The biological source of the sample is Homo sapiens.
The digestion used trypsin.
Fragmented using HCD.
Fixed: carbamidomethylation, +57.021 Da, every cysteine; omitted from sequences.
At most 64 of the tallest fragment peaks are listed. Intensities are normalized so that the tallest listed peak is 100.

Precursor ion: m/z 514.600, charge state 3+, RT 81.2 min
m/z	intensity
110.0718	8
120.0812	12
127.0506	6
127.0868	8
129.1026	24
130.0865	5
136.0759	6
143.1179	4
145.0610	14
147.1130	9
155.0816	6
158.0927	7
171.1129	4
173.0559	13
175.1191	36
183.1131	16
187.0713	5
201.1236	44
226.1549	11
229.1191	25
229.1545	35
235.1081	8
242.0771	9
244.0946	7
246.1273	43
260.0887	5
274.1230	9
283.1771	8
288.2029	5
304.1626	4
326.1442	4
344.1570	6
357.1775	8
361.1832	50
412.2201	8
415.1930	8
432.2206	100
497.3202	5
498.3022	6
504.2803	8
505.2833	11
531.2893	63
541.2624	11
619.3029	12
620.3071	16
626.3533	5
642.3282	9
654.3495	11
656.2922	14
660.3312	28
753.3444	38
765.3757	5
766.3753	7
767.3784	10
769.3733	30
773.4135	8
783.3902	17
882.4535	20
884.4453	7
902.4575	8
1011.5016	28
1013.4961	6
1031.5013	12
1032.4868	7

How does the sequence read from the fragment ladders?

The precursor sits at m/z 514.600 with charge 3+, so the neutral mass is 1540.778 Da.

The y series is read from the C-terminus and starts from water plus a proton (19.018):
y1 175.1191: +156.1013 = R
y2 304.1626: +129.0435 = E
y3 361.1832: +57.0206 = G
y4 432.2206: +71.0374 = A
y5 531.2893: +99.0687 = V
y6 660.3312: +129.0419 = E
y7 773.4135: +113.0823 = L/I
y8 902.4575: +129.0440 = E
y9 1031.5013: +129.0438 = E
End of the y ladder to MH+: 510.28 = an unresolved gap

The b series is read from the N-terminus and starts from a proton (1.007):
b2 229.1191: +228.1118 = maybe D + L/I, or E + V, or M + P; order not shown
b(n) 769.3733: +540.2542 = an unresolved gap
b(n) 882.4535: +113.0802 = L/I
b(n) 1011.5016: +129.0481 = E

Joining the ladders at b 229.1191 and y 1031.5013: 282.17 = an unresolved gap

From these steps alone: [gap 228.1118][gap 282.17]EELEVAGER. Each L may be isoleucine.

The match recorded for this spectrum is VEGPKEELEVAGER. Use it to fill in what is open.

228.1118 Da is VE, whose residues add up to 228.111.
282.17 Da is GPK, whose residues add up to 282.169.
Whole peptide: calculated 1540.773 Da, measured 1540.778.

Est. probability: 0.99
Ion assignments: GP-CO internal at 127.0868 | VA-CO internal at 143.1179 | GP internal at 155.0816 | y1-NH3 at 158.0927 | VA internal at 171.1129 | y1 at 175.1191 | EG internal at 187.0713 | a2 at 201.1236 | PK internal at 226.1549 | b2 at 229.1191 | GPK internal at 283.1771 | y2 at 304.1626 | y3-NH3 at 344.1570 | EVAG internal at 357.1775 | y3 at 361.1832 | EGPK internal at 412.2201 | y4-NH3 at 415.1930 | y4 at 432.2206 | y5 at 531.2893 | y6 at 660.3312 | b7 at 769.3733 | y7 at 773.4135 | b8 at 882.4535 | y8-H2O at 884.4453 | y8 at 902.4575 | b9 at 1011.5016 | y9-H2O at 1013.4961 | y9 at 1031.5013